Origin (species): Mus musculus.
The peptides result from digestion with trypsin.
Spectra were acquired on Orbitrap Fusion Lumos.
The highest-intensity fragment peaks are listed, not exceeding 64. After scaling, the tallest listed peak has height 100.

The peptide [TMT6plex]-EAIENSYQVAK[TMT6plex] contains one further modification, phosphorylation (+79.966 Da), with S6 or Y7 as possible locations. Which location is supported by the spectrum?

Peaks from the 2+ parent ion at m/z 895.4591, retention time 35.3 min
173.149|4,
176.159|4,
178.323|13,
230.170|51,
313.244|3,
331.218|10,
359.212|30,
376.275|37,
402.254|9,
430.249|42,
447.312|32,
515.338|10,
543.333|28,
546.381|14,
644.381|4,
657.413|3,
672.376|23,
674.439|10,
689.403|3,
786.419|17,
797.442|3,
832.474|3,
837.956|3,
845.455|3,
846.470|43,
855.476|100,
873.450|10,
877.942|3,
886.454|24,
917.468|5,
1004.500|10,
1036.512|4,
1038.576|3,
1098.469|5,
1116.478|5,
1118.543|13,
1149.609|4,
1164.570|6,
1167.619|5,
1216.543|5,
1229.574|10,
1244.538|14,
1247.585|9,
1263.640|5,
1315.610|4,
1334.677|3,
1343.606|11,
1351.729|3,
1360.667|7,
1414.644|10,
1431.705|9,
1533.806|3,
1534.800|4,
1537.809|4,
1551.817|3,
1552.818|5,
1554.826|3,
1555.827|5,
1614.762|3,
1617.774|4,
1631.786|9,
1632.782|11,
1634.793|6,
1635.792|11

Compatible with b_6 at 873.450 and y_5 at 917.468: Y7. Not compatible: S6. Answer: Y7 ([TMT6plex]-EAIENSY[Phospho]QVAK[TMT6plex]).

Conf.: near certain, 99%
Explained peaks: {"230.17": "whole tag", "846.47": "prec-H3PO4++", "430.25": "b_2", "376.28": "y_1", "447.31": "y_2", "359.21": "b_1", "543.33": "b_3", "886.45": "prec-H2O++", "672.38": "b_4", "786.42": "b_5", "1244.54": "b_8", "546.38": "y_3", "1118.54": "y_7", "1343.61": "b_9", "1004.50": "y_6", "1414.64": "b_10", "1229.57": "y_8-H2O", "674.44": "y_4", "331.22": "a_1", "515.34": "a_3", "873.45": "b_6", "402.25": "a_2", "1247.59": "y_8", "1431.71": "y_10", "1360.67": "y_9", "917.47": "y_5", "1116.48": "b_7", "1098.47": "b_7-H2O", "1216.54": "a_8", "644.38": "a_4", "1315.61": "a_9", "657.41": "y_4-NH3", "845.46": "a_6"}